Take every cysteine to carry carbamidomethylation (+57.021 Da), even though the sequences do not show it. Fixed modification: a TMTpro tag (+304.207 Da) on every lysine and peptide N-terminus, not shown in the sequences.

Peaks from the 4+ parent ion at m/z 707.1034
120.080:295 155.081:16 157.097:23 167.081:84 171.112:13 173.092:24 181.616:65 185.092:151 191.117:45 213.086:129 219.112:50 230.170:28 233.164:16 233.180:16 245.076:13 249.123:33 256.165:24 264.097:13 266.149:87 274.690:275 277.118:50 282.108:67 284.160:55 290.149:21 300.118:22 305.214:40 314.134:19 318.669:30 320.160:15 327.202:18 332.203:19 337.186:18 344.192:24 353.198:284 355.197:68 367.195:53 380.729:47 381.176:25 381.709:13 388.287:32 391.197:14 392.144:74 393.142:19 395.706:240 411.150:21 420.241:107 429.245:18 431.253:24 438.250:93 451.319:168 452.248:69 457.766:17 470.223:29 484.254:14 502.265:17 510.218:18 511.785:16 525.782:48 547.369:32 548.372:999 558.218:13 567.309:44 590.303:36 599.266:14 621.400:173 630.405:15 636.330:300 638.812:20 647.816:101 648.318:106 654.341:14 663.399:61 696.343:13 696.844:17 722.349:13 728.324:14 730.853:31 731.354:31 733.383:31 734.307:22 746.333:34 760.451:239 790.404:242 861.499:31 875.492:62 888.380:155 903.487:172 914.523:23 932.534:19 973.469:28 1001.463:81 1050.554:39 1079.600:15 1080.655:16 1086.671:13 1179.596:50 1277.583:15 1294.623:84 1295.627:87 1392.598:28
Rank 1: DFS[Phospho]PGLFEDPSVAFATPDPK [confident]
Formula: C115[13C]14H192N23[15N]4O41P | Calculated mass: 2824.3858 Da | Error: -0.5 ppm | Explained intensity: 71% | Cleavages seen: 14 of 19 | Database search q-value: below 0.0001 | Protein's organism: Homo sapiens | Neutral mass: 2824.384 Da | Residues the ladder does not order: P4-G5, F7-E8, P10-A13
Assignments:
- 548.37: y2
- 636.33: b3-H3PO4
- 120.08: imm(F)
- 274.69: y2++
- 790.40: b5-H3PO4
- 760.45: y4
- 903.49: b6-H3PO4
- 451.32: y1
- 888.38: b5
- 185.09: PS internal
- 213.09: DP internal
- 420.24: b1
- 1295.63: b9-H3PO4 M+1
- 266.15: PSV-H2O internal
- 167.08: PS-H2O internal
- 1294.62: b9-H3PO4
- 1001.46: b6
- 392.14: FED internal
- 355.20: PSVA internal
- 282.11: DPS-H2O internal
- 663.40: y3
- 284.16: PSV internal
- 219.11: AF internal
- 1179.60: b8-H3PO4
- 277.12: FE internal
- 380.73: y4++
- 191.12: AF-CO internal
- 567.31: b2
- 305.21: whole tag
- 1050.55: b7-H3PO4
- 249.12: FE-CO internal
- 733.38: b4-H3PO4
- 861.50: y5
- 1392.60: b9
- 973.47: a6
- 431.25: y5++
- 173.09: AT internal
- 914.52: y6-H2O
- 157.10: PS-CO internal
- 300.12: DPS internal
- 734.31: b3
- 290.15: AFA internal
- 332.20: y3++
- 932.53: y6
- 314.13: TPD internal
- 457.77: y6-H2O++
- 502.27: PSVAF internal
- 155.08: PG internal
- 1079.60: y7
- 320.16: FAT internal
- 1277.58: b8
- 391.20: AFAT internal
- 245.08: ED internal
- 171.11: GL internal

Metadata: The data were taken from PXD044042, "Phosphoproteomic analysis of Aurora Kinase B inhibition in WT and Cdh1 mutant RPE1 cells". Taxonomy: Homo sapiens. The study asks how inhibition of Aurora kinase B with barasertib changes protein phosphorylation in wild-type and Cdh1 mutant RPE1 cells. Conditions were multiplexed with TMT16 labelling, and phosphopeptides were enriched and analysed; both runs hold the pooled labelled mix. Experimental condition: strain: RPE1; material: cells; tmt mix: wild type and Cdh1 mutant, barasertib and untreated. enzyme=trypsin. The instrument in this experiment was Orbitrap Eclipse; ions were fragmented by HCD.